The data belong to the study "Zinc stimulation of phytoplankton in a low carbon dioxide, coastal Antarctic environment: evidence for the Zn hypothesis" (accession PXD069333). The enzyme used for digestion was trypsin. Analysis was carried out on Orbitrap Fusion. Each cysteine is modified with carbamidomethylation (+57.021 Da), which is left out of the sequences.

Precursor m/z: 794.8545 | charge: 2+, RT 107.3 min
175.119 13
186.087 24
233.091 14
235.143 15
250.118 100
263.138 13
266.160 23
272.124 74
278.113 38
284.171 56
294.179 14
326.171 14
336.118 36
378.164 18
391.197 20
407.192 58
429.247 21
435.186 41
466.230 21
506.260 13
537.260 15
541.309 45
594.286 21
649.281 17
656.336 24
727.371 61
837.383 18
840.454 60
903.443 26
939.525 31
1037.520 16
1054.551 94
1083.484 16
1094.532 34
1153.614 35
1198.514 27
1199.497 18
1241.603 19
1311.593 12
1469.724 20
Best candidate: NYINDGGNFGAGFDK
Match confidence: probable
Molecular formula: C70H97N19O24 | Theoretical neutral mass: 1587.6954 Da | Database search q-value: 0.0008 | Precursor neutral mass: 1587.694 Da
What each peak is: 186.09: int. GAG, 250.12: a2, 278.11: b2, 391.20: b3, 466.23: y4, 537.26: y5, 594.29: y6, 837.38: y8-H2O, 1198.51: y12, 1311.59: y13